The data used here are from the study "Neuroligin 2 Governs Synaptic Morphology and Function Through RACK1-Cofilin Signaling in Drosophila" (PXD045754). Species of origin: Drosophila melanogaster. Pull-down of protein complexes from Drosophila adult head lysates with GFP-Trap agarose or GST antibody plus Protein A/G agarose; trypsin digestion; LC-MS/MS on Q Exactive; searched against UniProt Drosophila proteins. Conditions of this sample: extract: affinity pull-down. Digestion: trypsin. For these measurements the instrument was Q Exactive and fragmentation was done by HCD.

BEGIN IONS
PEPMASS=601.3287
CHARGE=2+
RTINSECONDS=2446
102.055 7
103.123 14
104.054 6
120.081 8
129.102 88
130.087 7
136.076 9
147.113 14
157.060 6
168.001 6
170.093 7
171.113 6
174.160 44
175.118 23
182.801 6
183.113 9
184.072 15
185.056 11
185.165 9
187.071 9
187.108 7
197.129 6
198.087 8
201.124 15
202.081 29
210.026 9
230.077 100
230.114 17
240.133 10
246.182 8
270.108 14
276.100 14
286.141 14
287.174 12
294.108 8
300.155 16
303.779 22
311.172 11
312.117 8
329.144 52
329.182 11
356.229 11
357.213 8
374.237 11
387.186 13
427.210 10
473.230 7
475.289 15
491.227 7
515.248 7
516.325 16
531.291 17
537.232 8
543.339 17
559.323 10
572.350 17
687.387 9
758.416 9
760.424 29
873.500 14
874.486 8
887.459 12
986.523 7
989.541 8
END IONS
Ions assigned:
m/z 147.113: y1 +K
m/z 246.182: y2 +V
m/z 374.237: y3 +Q
m/z 475.289: y4 +T
m/z 760.424: y7 +GEV
m/z 873.500: y8 +I
m/z 230.077: b2 +ND
m/z 329.144: b3 +V
m/z 129.102: y1-18
m/z 130.087: y1-17
m/z 356.229: y3-18
m/z 357.213: y3-17
m/z 312.117: b3-17
m/z 202.081: a2
m/z 286.141: int GEV
m/z 300.155: int IGE
m/z 311.172: int VTQ-18
m/z 329.182: int VTQ
m/z 387.186: int GEVT
m/z 102.055: imm. E
Shortlist:
1. NDVIGEVTQVK | very likely, 90%
PTMs: none | Elemental formula: C51H88N14O19 | Calculated monoisotopic mass: 1200.6350 Da | Error: +6.5 ppm | Matched intensity: 48% | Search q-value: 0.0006 | Precursor neutral mass: 1200.643 Da | Stretches of unproven order: N1-D2, G5-V7